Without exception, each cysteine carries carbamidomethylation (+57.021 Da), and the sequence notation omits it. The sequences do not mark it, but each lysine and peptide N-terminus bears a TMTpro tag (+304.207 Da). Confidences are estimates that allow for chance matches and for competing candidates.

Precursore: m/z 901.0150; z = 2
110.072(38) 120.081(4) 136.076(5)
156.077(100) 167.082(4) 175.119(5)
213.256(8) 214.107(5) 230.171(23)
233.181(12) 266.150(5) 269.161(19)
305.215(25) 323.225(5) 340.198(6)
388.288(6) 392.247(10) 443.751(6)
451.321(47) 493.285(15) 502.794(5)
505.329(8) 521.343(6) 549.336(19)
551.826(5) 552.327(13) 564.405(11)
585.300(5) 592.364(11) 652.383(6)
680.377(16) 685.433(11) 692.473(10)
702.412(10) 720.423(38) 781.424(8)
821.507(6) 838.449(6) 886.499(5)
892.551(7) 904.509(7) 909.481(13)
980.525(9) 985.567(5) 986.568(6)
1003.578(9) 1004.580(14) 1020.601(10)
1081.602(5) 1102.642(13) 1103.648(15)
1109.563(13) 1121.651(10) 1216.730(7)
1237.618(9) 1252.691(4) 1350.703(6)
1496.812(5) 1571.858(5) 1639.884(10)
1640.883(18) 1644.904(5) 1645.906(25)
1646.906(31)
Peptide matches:
- PFMTGAAEQIK: high
Error: +3.0 ppm
Intensity explained: 34%
Backbone bonds with an ion: 9 of 10
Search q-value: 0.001
Stretches of unproven order: P1-F2
Matched peaks: [(120.081, "immonium F"), (305.215, "tag ion"), (451.321, "y1"), (521.343, "a2"), (549.336, "b2"), (552.327, "y8-H2O 2+"), (564.405, "y2"), (652.383, "a3"), (680.377, "b3"), (781.424, "b4"), (821.507, "y4"), (838.449, "b5"), (892.551, "y5"), (909.481, "b6"), (980.525, "b7"), (1003.578, "y7-NH3"), (1020.601, "y7"), (1103.648, "y8-H2O"), (1109.563, "b8"), (1121.651, "y8"), (1237.618, "b9"), (1252.691, "y9"), (1350.703, "b10")]

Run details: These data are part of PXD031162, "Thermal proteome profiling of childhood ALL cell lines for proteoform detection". The biological source of the sample is Homo sapiens. Digestion of the proteins employed trypsin. Spectra were recorded on Q Exactive HF using HCD fragmentation.